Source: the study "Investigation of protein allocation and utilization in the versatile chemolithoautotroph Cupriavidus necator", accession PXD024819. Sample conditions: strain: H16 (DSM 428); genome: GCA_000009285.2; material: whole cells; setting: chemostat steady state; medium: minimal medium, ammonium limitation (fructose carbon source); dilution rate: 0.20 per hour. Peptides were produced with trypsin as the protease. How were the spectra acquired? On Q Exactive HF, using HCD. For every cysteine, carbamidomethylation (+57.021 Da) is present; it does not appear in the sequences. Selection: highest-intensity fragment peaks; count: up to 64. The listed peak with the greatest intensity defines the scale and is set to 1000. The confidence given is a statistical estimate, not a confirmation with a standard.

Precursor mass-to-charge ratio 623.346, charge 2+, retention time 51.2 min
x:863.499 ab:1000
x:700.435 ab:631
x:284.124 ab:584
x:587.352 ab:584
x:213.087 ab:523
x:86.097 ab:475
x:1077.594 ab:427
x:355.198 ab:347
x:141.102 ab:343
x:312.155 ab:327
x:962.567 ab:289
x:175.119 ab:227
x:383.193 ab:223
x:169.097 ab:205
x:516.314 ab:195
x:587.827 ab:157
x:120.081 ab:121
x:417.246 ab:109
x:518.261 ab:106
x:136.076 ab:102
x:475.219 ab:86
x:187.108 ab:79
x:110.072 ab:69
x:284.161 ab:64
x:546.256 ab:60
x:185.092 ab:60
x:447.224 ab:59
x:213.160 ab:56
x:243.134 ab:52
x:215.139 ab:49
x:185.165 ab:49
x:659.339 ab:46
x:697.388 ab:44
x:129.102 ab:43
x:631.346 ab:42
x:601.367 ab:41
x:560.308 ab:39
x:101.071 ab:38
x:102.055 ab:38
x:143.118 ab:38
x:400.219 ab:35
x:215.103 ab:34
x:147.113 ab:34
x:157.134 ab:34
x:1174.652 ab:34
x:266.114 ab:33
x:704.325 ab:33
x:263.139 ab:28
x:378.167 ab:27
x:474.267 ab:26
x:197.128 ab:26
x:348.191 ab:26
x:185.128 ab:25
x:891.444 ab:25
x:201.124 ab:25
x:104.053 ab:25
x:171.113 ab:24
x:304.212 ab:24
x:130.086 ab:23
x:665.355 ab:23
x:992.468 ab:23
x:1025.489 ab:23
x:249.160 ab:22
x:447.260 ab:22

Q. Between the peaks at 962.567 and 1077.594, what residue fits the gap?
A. A difference of 115.027 is observed; it matches aspartate (D), residue mass 115.027.

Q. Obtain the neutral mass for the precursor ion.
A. In daltons, 1244.677, from (m/z − 1.00728) × 2.

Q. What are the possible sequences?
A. APDVYLAVLER, 99%

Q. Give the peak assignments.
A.
- imm. L/I, 86.097
- imm. E, 102.055
- imm. Y, 136.076
- a2, 141.102
- internal-AV-CO, 143.118
- internal-LA-CO, 157.134
- b2, 169.097
- internal-AV, 171.113
- y1, 175.119
- internal-PD-CO, 185.092
- internal-LA, 185.128
- internal-VL-CO, 185.165
- internal-DV-CO, 187.108
- internal-PD, 213.087
- internal-VL, 213.160
- internal-DV, 215.103
- internal-LE-CO, 215.139
- internal-LE, 243.134
- internal-VY, 263.139
- b3-H2O, 266.114
- b3, 284.124
- internal-PDV, 312.155
- internal-YLA, 348.191
- a4, 355.198
- internal-DVY, 378.167
- b4, 383.193
- y3-NH3, 400.219
- y3, 417.246
- internal-VYLA, 447.260
- internal-PDVY, 475.219
- y4, 516.314
- a5, 518.261
- b5, 546.256
- y5, 587.352
- y10²⁺, 587.827
- a6, 631.346
- b6, 659.339
- y6, 700.435
- y7, 863.499
- y8, 962.567
- y9, 1077.594
- y10, 1174.652

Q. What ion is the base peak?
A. The peak at m/z 863.499 comes from y7, that is, the last 7 residues (YLAVLER), charge 1+.